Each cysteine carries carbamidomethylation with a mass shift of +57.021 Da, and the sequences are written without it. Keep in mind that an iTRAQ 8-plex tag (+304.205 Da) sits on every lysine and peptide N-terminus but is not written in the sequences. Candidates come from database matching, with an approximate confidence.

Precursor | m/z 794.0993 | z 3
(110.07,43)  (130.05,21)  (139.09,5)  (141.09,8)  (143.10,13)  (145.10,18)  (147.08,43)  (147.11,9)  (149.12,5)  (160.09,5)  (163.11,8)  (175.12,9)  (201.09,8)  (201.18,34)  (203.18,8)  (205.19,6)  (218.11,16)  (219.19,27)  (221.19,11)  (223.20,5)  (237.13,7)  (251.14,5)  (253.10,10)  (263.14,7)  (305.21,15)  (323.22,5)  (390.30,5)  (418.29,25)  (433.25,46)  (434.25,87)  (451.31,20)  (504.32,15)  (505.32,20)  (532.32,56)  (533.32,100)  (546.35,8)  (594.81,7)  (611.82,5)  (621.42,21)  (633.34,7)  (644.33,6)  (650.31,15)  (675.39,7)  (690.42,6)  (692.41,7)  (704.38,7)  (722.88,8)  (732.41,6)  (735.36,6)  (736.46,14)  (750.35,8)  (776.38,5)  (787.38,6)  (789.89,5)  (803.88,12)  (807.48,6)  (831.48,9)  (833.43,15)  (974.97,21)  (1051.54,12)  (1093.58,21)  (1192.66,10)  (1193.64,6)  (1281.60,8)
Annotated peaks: y1 (451.31), y3 (621.42), y4 (736.46), y5 (807.48), y7 (1051.54), y8^2+ (594.81), y9^2+ (644.33), b1 (418.29), b2 (546.35), b3 (675.39), b4 (732.41), b5 (831.48), b7 (1093.58), b8 (1192.66), b10^2+ (722.88), b11^2+ (787.38), a1 (390.30), immonium H (110.07), tag ion (305.21)
Suggested sequence: IQEGVFDVHN(deam)EAN(deam)GIK
Confidence in the match: 0.90
Elemental formula: C91[13C]14H166N26[15N]2O34
Calculated mass: 2379.2532 Da
Precursor mass error: +9.6 ppm
Intensity explained: 25%
Bond coverage: 13 of 15
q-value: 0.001
Protein match: Ras-related protein Rab-2A (C7M84_021806, A0A3R7LR38)
Position in protein: 125-140
Taxon: Penaeus vannamei
Precursor neutral mass: 2379.276 Da
Order not fixed by the main ion series: F6-D7, G14-I15

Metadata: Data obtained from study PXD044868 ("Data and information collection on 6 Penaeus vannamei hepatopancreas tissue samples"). The sample derives from Penaeus vannamei. The sample: material: hepatopancreas; treatment: white spot syndrome virus infection; time: 12 h post infection. Protein digestion was performed with trypsin. Spectrometer: Q Exactive HF.